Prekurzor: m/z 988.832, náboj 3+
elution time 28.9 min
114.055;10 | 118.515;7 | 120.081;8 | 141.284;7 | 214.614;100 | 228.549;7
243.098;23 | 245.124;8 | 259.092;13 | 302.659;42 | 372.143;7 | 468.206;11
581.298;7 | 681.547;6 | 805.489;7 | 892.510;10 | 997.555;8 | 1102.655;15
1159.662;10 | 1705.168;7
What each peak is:
y7 805.489
y8 +S 892.510
y10 +PL 1102.655
y11 +G 1159.662
b1 +[Acetyl]-A 114.055
b2 +E 243.098
b3 +E 372.143
imm. F 120.081
Best hit: [Acetyl]-AEEPATGKKEEEEFSTGPLSVLM[Oxidation]LSVK
Confidence: highly likely
Close rivals: none close
Chemical formula: C129H210N30O47S
Calculated mass: 2963.4685 Da
Intensity explained: 29%
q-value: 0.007

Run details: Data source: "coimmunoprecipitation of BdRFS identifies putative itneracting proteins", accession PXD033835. organism=Brachypodium distachyon. The sample: material: leaf; health: healthy; extract: co-immunoprecipitation eluate, in-gel trypsin digest. The proteins were cleaved with trypsin. Instrument used: Q Exactive HF. Fragmentation used: HCD.